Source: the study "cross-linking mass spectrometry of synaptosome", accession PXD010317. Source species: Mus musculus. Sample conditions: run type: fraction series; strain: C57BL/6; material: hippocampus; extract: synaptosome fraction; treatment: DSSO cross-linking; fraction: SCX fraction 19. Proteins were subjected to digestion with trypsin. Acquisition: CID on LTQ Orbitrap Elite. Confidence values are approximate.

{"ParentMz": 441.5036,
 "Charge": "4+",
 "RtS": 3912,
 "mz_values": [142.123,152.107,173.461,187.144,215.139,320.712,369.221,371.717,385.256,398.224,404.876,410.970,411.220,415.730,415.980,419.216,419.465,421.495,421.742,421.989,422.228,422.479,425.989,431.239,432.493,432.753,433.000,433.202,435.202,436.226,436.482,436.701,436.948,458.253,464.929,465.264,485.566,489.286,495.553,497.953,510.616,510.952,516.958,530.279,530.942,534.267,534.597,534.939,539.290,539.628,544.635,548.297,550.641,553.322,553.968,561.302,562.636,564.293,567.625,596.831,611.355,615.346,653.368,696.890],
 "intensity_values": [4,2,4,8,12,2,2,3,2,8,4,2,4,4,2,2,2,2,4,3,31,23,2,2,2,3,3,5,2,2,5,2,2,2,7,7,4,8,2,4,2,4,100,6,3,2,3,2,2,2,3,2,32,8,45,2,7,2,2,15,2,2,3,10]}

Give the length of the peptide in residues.
It contains 16 residues.

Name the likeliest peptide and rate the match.
#1 LTGVSISQVNHNKPLR 99%

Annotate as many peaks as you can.
* 516.958 = y14+++
* 550.641 = y15+++
* 596.831 = y10++
* 215.139 = b2+
* 696.890 = y12++
* 553.322 = y9++
* 398.224 = y10+++
* 187.144 = a2+
* 489.286 = y8++
* 465.264 = y12+++ 13C
* 464.929 = y12+++
* 497.953 = y13+++
* 653.368 = y11++
* 431.239 = y7-NH3++
* 385.256 = y3+

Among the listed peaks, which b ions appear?
b2.